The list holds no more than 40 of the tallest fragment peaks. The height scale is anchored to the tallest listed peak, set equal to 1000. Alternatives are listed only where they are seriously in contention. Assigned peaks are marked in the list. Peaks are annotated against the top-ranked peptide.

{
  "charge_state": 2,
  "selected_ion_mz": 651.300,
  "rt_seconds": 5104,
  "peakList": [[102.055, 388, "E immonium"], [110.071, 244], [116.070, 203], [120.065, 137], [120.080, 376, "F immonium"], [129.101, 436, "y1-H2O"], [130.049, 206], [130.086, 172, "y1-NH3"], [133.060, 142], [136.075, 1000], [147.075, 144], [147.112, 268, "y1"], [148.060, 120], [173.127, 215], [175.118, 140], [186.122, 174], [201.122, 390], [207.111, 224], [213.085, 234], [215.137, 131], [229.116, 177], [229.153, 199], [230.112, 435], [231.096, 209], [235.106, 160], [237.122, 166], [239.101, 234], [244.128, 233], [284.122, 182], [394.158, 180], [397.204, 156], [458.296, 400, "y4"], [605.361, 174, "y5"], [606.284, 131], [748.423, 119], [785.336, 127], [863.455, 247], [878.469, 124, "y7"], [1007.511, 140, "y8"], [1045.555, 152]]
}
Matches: {"M(ox)M(ox)ESWFPTLK": 0.99}
Modified residues: oxidation on M1 and oxidation on M2; Molecular formula: C59H88N12O17S2; Calculated mass: 1300.5832 Da; Intensity explained: 27%; Bonds covered: 5 of 9; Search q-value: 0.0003; From protein: Transcriptional regulator (GXM18_19640, A0ABX6JGN4); Residues: 76-85; Precursor neutral mass: 1300.585 Da; Order not shown by the fragments: S4-W5, P7-L9

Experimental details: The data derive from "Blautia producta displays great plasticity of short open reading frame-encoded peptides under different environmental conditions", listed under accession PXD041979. Sample species: Blautia producta ATCC 27340 = DSM 2950. These conditions combined YCFA or BHI medium, different pH values and supplements (yeast extract, short-chain fatty acids or LPS). Full proteomes and low-molecular-weight fractions (after acidic or basic depletion of large proteins) were analysed by bottom-up proteomics, and two conditions were also analysed by top-down proteomics. The digestion used trypsin. Method used for fragmentation: HCD.